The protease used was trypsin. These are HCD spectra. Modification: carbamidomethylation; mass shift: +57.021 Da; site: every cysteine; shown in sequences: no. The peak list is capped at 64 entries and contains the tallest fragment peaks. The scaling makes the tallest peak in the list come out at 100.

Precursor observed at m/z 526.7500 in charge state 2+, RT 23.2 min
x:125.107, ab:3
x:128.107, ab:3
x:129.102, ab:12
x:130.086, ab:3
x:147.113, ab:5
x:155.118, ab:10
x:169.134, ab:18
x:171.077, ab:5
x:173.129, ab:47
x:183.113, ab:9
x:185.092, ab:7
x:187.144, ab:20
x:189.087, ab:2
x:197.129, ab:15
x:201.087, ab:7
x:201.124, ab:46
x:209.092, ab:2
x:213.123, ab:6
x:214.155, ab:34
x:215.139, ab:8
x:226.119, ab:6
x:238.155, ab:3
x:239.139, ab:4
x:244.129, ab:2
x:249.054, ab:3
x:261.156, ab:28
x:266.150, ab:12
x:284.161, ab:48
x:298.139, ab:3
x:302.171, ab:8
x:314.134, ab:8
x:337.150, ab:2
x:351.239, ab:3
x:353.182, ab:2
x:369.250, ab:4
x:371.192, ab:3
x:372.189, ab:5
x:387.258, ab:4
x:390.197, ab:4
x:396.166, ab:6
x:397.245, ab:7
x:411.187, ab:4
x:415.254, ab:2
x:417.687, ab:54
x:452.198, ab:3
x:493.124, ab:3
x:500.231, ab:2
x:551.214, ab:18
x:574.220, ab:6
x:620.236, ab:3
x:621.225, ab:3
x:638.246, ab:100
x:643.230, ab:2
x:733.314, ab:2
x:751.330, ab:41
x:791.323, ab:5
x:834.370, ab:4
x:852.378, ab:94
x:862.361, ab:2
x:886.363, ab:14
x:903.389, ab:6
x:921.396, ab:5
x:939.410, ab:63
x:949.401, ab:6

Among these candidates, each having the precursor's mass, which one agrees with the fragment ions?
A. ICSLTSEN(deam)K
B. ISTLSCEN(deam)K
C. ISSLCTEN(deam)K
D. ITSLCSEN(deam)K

Option: B; peptide: ISTLSCEN(deam)K. The matched b and y ions number 3 for A, 9 for B, 4 for C and 7 for D.

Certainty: 99%
Annotated peaks: 129.102 is y1-H2O, 130.086 is y1-NH3, 147.113 is y1, 171.077 is internal ST-H2O, 173.129 is a2, 183.113 is b2-H2O, 187.144 is internal TL-CO, 189.087 is internal ST, 197.129 is internal TL-H2O, 201.124 is b2, 215.139 is internal TL, 244.129 is y2-H2O, 284.161 is b3-H2O, 302.171 is b3, 387.258 is a4, 397.245 is b4-H2O, 415.254 is b4, 417.687 is y7-H2O++, 551.214 is y4, 620.236 is y5-H2O, 621.225 is y5-NH3, 638.246 is y5, 733.314 is y6-H2O, 751.330 is y6, 834.370 is y7-H2O, 852.378 is y7, 921.396 is y8-H2O, 939.410 is y8